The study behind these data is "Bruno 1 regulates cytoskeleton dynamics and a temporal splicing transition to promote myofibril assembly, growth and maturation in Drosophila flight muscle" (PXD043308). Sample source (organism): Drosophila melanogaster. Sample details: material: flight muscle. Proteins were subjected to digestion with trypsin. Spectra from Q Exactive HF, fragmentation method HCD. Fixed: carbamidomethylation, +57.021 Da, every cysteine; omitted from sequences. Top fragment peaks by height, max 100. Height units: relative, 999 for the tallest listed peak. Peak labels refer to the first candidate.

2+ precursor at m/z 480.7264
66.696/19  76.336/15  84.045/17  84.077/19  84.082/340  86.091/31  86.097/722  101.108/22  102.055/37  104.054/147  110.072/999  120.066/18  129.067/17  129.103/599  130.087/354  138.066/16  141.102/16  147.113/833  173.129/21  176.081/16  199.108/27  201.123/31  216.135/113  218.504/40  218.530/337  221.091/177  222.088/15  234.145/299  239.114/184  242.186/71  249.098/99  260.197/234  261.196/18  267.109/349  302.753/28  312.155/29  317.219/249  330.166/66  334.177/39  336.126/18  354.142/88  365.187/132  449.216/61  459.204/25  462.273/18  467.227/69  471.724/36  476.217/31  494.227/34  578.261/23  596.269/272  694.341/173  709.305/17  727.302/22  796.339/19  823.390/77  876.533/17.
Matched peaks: 147.113 y1 +K | 234.145 y2 +S | 365.187 y3 +M | 494.227 y4 +E | 694.341 y6 +SI | 823.390 y7 +E | 267.109 b2 +HE | 354.142 b3 +S | 467.227 b4 +I | 596.269 b5 +E | 727.302 b6 +M | 129.103 y1-H2O | 130.087 y1-NH3 | 216.135 y2-H2O | 476.217 y4-H2O | 249.098 b2-H2O | 336.126 b3-H2O | 449.216 b4-H2O | 578.261 b5-H2O | 709.305 b6-H2O | 796.339 b7-H2O | 239.114 a2 | 471.724 precursor-H2O²⁺ | 173.129 internal-SI-CO | 201.123 internal-SI | 312.155 internal-ESI-H2O | 330.166 internal-ESI | 84.045 immonium E-H2O | 84.082 immonium K-NH3 | 86.097 immonium L/I | 101.108 immonium K | 102.055 immonium E | 104.054 immonium M | 110.072 immonium H
Proposed sequence: HESIEMSK [0.99]
Mods: none
Formula: C39H65N11O15S
Monoisotopic mass: 959.4382 Da
Mass error: +0.0 ppm
Intensity explained: 81%
Bonds covered: 7 of 7
Neutral mass: 959.438 Da
Order taken from the database: none